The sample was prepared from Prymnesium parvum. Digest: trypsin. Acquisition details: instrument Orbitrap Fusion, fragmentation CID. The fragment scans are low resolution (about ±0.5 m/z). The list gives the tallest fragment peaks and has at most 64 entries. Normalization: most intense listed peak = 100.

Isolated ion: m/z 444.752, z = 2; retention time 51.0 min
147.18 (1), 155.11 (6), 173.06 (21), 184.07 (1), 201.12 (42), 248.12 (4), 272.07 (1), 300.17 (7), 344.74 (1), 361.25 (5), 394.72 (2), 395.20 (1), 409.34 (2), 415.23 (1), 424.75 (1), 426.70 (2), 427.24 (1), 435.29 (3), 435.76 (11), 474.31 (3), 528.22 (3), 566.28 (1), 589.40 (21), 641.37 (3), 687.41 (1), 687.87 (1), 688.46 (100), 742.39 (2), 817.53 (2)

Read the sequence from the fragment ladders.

The precursor, m/z 444.752 with charge state 2+, has neutral mass 887.489 Da.

y ladder, read from the C-terminal end, beginning with water plus a proton (19.018):
y2 248.12: +229.10 = possibly D + N, or K/Q + T (order not shown)
y3 361.25: +113.13 = L/I
y4 474.31: +113.06 = L/I
y5 589.40: +115.09 = D
y6 688.46: +99.06 = V
Gap between the last y ion and the whole peptide (MH+): 200.04 = possibly A + E, or L/I + S, or T + V (order not shown)

b ladder, starting at 1.007 for a proton, read from the N-terminus:
b2 201.12: +200.11 = possibly A + E, or L/I + S, or T + V (order not shown)
b3 300.17: +99.05 = V
b4 415.23: +115.06 = D
b5 528.22: +112.99 = L/I
b6 641.37: +113.15 = L/I
b7 742.39: +101.02 = T
MH+ less water exceeds the last b ion by 128.10, corresponding to K/Q

That gives {200.11}VDLLT(K/Q); these steps do not settle the rest. Each L may be isoleucine.

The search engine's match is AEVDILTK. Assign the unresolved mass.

200.11 Da is AE, whose residues add up to 200.080.
Whole peptide: calculated 887.496 Da, measured 887.489.

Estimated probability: 0.99
Peak identities: 173.06 [a2] | 201.12 [b2] | 248.12 [y2] | 300.17 [b3] | 361.25 [y3] | 415.23 [b4] | 435.76 [parent-18^2] | 474.31 [y4] | 528.22 [b5] | 589.40 [y5] | 641.37 [b6] | 688.46 [y6] | 742.39 [b7]